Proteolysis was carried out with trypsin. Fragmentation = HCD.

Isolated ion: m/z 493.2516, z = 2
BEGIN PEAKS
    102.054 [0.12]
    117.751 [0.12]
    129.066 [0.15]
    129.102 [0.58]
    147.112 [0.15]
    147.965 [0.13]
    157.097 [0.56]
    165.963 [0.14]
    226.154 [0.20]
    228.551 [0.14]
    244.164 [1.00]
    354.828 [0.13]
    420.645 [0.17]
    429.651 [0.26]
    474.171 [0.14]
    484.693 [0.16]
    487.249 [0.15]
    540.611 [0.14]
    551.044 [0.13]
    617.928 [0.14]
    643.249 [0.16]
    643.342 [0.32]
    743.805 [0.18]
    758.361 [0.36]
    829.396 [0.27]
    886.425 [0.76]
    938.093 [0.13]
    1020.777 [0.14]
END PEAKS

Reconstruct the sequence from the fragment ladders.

The 2+ precursor at m/z 493.2516 corresponds to a neutral mass of 984.489 Da.

From the C-terminus, the y series, with water plus one proton (19.018) as its origin:
y1 147.112: +128.094 = K
y2 244.164: +97.052 = P
y4 487.249: +243.085 = possibly D + Q, or E + N, or G + W (order not shown)
y ion 643.342: +156.093 = possibly R, or G + V (order not shown)
y ion 758.361: +115.019 = D
y ion 829.396: +71.035 = A
y ion 886.425: +57.029 = G
Subtract the last y ion from the whole peptide (MH+): 99.07 = V

So far the sequence reads VGAD[gap 156.093][gap 243.085]PK, with masses in place of the unread parts.

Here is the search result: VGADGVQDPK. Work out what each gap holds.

Gap 156.093 -> GV (156.090)
Gap 243.085 -> QD (243.086)
Calculated mass 984.488 Da; observed 984.489 Da.

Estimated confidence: almost certain, 99%
Fragment assignments:
y(2)	244.164
y(9)	886.425
a(2)	129.102
b(2)	157.097
y(7)	758.361
y(6)	643.342
y(8)	829.396
y(2)-H2O	226.154
y(4)	487.249
GA internal	129.066
y(1)	147.112